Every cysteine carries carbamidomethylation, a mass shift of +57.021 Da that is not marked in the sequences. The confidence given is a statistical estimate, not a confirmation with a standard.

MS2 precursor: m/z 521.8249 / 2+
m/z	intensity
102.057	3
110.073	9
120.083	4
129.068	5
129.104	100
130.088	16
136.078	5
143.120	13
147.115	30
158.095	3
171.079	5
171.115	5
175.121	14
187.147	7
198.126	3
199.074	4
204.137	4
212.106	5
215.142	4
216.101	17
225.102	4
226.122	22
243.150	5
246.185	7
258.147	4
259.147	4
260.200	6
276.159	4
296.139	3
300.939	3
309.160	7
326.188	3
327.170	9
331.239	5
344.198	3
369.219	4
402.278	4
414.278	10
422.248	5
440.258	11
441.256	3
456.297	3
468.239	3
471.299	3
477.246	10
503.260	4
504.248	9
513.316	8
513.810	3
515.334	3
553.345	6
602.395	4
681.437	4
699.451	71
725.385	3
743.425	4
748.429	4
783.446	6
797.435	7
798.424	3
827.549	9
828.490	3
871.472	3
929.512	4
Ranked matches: {"TNKPSIAAIK": "almost certain"}
Elemental formula: C46H83N13O14 | Mass error: +16.3 ppm | Matched intensity: 60% | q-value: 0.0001 | Protein: Ribonuclease HII (rnhB, A0A1D2LY78) | Taxon: Brochothrix thermosphacta | Residues whose order the peaks leave open: S5-I6
Peak labels: y1-H2O (129.10), y1-NH3 (130.09), y1 (147.12), b2-NH3 (199.07), b2 (216.10), y2 (260.20), b3-H2O (326.19), b3-NH3 (327.17), y3 (331.24), b3 (344.20), internal PSIA (369.22), y4 (402.28), y8 2+ (414.28), b9-NH3 2+ (440.26), b4 (441.26), y9 2+ (471.30), p-NH3 2+ (513.32), internal PSIAAI (553.35), y6 (602.40), y7-H2O (681.44), y7 (699.45), b8 (783.45), y8 (827.55)

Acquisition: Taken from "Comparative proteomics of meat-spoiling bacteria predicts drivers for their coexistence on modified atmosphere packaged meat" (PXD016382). Proteolysis: trypsin. MS2 spectra: HCD, acquired on Q Exactive HF-X.